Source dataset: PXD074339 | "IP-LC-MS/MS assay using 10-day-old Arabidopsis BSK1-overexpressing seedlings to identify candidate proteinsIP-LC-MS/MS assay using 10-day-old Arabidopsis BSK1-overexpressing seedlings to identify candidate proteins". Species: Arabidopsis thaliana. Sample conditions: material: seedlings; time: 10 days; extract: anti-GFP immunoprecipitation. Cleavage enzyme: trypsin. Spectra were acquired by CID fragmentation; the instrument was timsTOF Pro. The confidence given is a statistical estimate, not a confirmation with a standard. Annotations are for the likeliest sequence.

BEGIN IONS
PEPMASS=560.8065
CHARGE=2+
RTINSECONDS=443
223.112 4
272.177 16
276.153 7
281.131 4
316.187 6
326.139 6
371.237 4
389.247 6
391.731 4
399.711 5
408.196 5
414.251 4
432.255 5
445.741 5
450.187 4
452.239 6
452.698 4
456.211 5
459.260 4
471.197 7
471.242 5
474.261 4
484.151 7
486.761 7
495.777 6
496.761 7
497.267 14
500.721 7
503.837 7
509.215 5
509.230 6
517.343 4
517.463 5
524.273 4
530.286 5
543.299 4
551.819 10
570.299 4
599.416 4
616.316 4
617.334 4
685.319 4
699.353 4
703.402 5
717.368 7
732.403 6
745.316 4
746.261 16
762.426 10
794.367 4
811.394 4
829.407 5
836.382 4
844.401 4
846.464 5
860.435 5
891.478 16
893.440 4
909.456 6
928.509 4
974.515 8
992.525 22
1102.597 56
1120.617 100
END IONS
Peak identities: y3 +LEK 389.247; y4 +K 517.343; y6 +MN 762.426; y7 +E 891.478; y8 +T 992.525; y8^2+ 496.761; b8 974.515; y3-H2O 371.237; parent-H2O^2+ 551.819; parent 1120.617
Assignment: KTEMNKLEK
How sure: very high
Theoretical neutral mass: 1119.5958 Da
Precursor error: +2.4 ppm
Share of listed intensity explained: 35%
Backbone bonds with an ion: 6 of 8
Neutral mass: 1119.598 Da
Residues whose order the peaks leave open: M4-N5, L7-E8